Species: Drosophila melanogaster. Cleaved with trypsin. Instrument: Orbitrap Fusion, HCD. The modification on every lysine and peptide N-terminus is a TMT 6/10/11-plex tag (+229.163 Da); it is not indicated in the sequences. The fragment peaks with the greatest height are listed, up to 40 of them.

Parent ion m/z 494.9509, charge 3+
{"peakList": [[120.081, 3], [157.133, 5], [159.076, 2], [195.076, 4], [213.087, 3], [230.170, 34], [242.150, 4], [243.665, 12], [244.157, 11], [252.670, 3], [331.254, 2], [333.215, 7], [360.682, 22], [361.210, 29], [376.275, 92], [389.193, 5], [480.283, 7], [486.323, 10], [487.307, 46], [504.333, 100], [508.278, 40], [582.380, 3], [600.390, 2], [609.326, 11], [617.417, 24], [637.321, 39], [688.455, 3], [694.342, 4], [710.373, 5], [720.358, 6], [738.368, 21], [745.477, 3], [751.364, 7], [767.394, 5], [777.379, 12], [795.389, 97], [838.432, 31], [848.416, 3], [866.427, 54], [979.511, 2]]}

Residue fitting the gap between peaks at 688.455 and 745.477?
A difference of 57.022 is observed; it matches glycine (G), residue mass 57.021.

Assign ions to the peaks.
ion	m/z
y1	376.275
y2	504.333
y2²⁺	252.670
y3	617.417
y4	688.455
y5	745.477
b1	361.210
b2	508.278
b3	637.321
b4	738.368
b5	795.389
b6	866.427
b7	979.511
y2-H2O	486.323
y2-NH3	487.307
y2-NH3²⁺	244.157
y3-NH3	600.390
b4-H2O	720.358
b5-H2O	777.379
b6-H2O	848.416
a1	333.215
a2	480.283
a3	609.326
a4	710.373
a5	767.394
a6	838.432
internal-TG	159.076
internal-LQ	242.150
immonium F	120.081
whole tag	230.170

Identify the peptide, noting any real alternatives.
MFETGALQK 0.99

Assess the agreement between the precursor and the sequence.
Calculated m/z 494.9512 implies an error of -0.6 ppm.

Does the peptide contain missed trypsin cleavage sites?
No.